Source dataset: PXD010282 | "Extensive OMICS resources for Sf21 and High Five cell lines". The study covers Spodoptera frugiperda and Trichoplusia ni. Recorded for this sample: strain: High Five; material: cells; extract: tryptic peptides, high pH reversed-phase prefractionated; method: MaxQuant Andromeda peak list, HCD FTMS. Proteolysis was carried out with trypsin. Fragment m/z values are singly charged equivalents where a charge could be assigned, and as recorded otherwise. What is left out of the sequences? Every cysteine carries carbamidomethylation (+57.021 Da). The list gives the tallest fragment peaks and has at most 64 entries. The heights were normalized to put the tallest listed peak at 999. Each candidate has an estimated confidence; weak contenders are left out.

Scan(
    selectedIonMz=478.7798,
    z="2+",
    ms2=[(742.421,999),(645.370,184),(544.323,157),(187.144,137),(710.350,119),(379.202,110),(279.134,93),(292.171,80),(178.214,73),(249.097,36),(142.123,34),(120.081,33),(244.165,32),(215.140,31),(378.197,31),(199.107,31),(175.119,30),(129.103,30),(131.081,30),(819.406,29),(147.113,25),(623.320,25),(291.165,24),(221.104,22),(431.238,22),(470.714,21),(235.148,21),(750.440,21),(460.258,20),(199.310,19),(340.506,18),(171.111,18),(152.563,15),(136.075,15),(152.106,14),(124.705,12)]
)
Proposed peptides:
1. ITPTLQQR, 98%
PTMs: none | Elemental formula: C41H73N13O13 | Monoisotopic mass: 955.5451 Da | Mass error: -0.0 ppm | Intensity explained: 61% | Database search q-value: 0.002 | Order not shown by the fragments: I1-T2
Peak annotations: 175.119 (y1); 187.144 (a2); 199.107 (internal TP); 215.140 (b2); 431.238 (y3); 544.323 (y4); 645.370 (y5); 742.421 (y6)